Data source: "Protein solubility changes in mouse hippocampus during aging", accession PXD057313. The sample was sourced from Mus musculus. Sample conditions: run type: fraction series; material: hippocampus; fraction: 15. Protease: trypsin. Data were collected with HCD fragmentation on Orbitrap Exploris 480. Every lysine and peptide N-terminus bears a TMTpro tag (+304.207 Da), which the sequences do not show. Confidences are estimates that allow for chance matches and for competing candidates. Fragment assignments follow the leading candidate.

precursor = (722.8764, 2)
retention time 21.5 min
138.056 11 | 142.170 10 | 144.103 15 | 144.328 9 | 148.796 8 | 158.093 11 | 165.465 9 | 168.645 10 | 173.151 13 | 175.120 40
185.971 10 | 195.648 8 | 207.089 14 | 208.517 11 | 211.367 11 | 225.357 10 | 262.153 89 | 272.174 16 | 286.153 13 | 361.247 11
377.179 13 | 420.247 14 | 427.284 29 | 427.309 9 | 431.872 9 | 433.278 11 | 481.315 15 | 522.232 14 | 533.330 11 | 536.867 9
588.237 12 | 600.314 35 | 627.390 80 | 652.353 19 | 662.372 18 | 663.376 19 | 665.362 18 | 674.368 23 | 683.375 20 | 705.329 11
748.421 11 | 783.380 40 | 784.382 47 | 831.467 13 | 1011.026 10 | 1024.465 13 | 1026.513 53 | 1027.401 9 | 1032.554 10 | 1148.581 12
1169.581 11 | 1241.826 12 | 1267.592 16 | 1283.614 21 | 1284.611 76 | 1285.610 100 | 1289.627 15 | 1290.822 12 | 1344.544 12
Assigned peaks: 158.09 y1-NH3, 175.12 y1, 262.15 y2, 377.18 y3, 420.25 b1, 533.33 b2, 662.37 b3, 783.38 y7
ID: DLEPAHTDSR [98%]
Mods: only the fixed ones | Elemental formula: C54[13C]7H98N16[15N]2O22 | Calculated monoisotopic mass: 1443.7279 Da | Precursor mass error: +7.2 ppm | Cleavages seen: 6 of 9 | Protein: SURP and G-patch domain-containing protein 2 (Sugp2, Q8CH09) | Order not shown by the fragments: P4-T7